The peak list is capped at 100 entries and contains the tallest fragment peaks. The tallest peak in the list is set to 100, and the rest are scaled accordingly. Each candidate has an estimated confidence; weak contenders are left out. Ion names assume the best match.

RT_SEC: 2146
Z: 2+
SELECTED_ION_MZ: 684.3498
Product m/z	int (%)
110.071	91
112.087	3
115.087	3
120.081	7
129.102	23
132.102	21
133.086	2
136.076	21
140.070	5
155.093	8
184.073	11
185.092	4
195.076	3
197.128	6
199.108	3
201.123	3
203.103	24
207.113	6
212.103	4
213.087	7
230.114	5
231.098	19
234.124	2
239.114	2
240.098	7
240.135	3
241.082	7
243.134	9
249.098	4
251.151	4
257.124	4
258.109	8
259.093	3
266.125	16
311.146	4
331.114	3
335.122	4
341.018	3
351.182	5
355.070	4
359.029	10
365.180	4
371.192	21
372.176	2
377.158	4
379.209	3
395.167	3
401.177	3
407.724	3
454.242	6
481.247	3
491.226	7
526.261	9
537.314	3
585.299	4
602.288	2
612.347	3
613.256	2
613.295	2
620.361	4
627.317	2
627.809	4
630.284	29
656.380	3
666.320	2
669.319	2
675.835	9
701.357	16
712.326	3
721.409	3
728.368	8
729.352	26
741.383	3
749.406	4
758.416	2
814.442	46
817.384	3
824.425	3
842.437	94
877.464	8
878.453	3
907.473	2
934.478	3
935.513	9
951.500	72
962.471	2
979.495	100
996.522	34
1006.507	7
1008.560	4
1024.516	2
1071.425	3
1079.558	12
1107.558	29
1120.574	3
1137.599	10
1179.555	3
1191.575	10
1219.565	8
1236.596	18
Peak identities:
132.102  y1
526.261  y4
1008.560  y8
1137.599  y9
231.098  b2
630.284  b5
729.352  b6
365.180  b6^2
842.437  b7
979.495  b8
1107.558  b9
1236.596  b10
243.134  y2-H2O
371.192  y3-H2O
372.176  y3-NH3
1120.574  y9-NH3
213.087  b2-H2O
613.256  b5-NH3
712.326  b6-NH3
824.425  b7-H2O
962.471  b8-NH3
481.247  b8-H2O^2
1219.565  b10-NH3
203.103  a2
602.288  a5
701.357  a6
814.442  a7
951.500  a8
1079.558  a9
675.835  prec-NH3^2
230.114  internal-QE-CO
240.098  internal-QE-H2O
241.082  internal-EE-H2O
251.151  internal-LH
258.109  internal-QE
259.093  internal-EE
266.125  internal-HQ
377.158  internal-HQE-H2O
379.209  internal-LHQ
395.167  internal-HQE
110.071  H immonium
112.087  R-NH3 immonium
Sequences that fit:
1) TEENRVLHQEL (confident)
Mass error: +0.7 ppm; Explained intensity: 71%; Bond coverage: 8 of 10; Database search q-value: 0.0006; Protein: Angiomotin-like protein 1 (AMOTL1, Q8IY63); Measured neutral mass: 1366.685 Da

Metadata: Species: Homo sapiens. The analysis was done without digesting the sample with a protease. Instrument | orbitrap.